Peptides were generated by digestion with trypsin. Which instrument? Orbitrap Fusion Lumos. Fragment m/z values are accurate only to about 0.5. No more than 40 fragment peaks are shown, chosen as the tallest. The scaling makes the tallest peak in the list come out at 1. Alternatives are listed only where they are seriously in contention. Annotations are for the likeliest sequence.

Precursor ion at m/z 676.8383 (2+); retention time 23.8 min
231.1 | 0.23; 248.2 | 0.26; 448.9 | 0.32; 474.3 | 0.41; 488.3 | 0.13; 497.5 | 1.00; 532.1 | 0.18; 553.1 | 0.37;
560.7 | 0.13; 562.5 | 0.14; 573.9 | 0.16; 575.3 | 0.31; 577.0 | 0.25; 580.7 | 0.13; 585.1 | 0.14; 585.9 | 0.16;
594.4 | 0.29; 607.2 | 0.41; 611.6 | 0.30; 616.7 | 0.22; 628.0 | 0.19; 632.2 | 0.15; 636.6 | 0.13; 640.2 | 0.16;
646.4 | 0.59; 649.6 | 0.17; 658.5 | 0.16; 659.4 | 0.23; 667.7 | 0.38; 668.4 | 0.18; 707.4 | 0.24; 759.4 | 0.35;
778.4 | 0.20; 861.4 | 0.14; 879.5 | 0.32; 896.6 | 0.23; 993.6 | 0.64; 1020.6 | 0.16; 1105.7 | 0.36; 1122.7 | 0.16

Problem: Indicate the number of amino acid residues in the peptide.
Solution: A total of 12 residues.

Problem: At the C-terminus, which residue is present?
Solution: K (lysine).

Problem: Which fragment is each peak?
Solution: 248.2 = y(2) +TK | 474.3 = y(4) +PE | 575.3 = y(5) +T | 646.4 = y(6) +A | 759.4 = y(7) +I | 896.6 = y(8) +H | 448.9 = y(8)^2 | 993.6 = y(9) +P | 497.5 = y(9)^2 | 1122.7 = y(10) +E | 231.1 = b(2) +TE | 594.4 = b(5) +EPH | 707.4 = b(6) +I | 778.4 = b(7) +A | 879.5 = b(8) +T | 1105.7 = b(10) +PE | 861.4 = b(8)-H2O | 667.7 = parent-H2O^2

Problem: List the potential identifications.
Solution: TEEPHIATPETK
ID confidence: secure
Alternatives: none in contention